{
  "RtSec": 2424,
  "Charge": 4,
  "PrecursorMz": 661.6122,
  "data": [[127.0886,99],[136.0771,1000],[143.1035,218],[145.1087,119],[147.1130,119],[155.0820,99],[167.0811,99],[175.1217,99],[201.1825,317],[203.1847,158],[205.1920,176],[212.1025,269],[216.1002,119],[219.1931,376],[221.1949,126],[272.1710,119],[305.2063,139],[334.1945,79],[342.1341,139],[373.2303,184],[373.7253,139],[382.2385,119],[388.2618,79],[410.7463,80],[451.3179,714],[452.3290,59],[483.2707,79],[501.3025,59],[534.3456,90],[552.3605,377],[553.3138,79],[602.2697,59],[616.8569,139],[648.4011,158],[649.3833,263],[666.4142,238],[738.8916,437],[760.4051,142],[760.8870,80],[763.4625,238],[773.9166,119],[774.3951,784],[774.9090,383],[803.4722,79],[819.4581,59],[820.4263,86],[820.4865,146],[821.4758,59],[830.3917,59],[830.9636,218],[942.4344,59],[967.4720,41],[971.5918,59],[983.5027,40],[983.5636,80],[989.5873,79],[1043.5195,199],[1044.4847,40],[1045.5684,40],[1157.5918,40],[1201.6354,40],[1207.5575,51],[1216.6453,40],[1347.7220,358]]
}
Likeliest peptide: [iTRAQ8plex]-TFLRPSPEDEAIYGPNTK[iTRAQ8plex]
Certainty: almost certain, 99%
Molecular formula: C105[13C]14H187N29[15N]2O36
Calculated mass: 2642.4165 Da
Precursor error: +1.2 ppm
Intensity explained: 59%
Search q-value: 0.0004
Organism: Homo sapiens
Neutral mass: 2642.420 Da
Order not shown by the fragments: T1-L3, R4-E8, P15-N16
Annotation:
ion	m/z
int. GP-CO	127.0886
immonium Y	136.0771
int. GP	155.0820
int. PN	212.1025
int. NT	216.1002
y_4-H2O++	373.2303
y_4-NH3++	373.7253
y_4++	382.2385
y_5++	410.7463
y_1	451.3179
y_6-H2O++	483.2707
y_2-H2O	534.3456
y_2	552.3605
b_8++	616.8569
b_3-H2O	648.4011
y_3-NH3	649.3833
b_3	666.4142
b_10++	738.8916
y_4	763.4625
b_11++	774.3951
y_5-NH3	803.4722
y_5	820.4865
y_6	983.5636
b_6-NH3	989.5873
b_9	1347.7220

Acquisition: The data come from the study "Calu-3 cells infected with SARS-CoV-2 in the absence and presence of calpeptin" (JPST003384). Biological source: Homo sapiens. Experimental condition: strain: Calu-3; material: cells. Proteins were subjected to digestion with trypsin. Acquired on TripleTOF 5600.